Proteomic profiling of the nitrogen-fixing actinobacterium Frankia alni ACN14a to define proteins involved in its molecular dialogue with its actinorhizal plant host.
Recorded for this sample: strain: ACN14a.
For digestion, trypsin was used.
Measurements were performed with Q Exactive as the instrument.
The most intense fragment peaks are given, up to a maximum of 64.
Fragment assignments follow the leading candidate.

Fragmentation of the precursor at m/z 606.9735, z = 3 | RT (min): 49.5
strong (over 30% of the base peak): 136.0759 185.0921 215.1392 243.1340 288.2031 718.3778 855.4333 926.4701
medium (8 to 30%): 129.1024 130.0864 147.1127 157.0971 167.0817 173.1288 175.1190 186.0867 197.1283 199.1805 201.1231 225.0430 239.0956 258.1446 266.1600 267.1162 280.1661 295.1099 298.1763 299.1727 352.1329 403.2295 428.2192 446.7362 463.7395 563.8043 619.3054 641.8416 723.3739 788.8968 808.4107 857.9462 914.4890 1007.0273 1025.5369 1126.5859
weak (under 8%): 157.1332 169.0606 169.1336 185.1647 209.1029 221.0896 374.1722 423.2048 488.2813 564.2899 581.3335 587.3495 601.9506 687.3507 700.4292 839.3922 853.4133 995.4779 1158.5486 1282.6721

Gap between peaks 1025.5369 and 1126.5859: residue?
Gap: 101.0490 | Match: threonine (T) | Residue mass: 101.0477

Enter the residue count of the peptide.
Residues: 16.

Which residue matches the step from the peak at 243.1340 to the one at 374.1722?
Observed difference: 131.0382. Matching residue: methionine (M). Residue mass: 131.0405.

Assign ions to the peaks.
y1 +R 175.12
y2 +L 288.20
y3 +D 403.23
y5 +TD 619.31
y6 +V 718.38
y7 +H 855.43
y7++ 428.22
y8 +A 926.47
y8++ 463.74
y9 +V 1025.54
y10 +T 1126.59
y12 +GV 1282.67
y12++ 641.84
y13++ +Y 723.37
y14++ +M 788.90
y15++ +E 853.41
b2 +IE 243.13
b3 +M 374.17
a2 215.14
internal GV-CO 129.10
internal GV 157.10
internal VT-CO 173.13
internal VT 201.12
internal AH 209.10
internal GVT 258.14
internal MY-CO 267.12
internal MY 295.11
internal MYG 352.13
imm. Y 136.08

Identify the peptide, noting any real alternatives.
IEMYGVTVAHVTDDLR - confident, 99%

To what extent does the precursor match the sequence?
The m/z should be 606.9733 in theory, so the error is +0.3 ppm.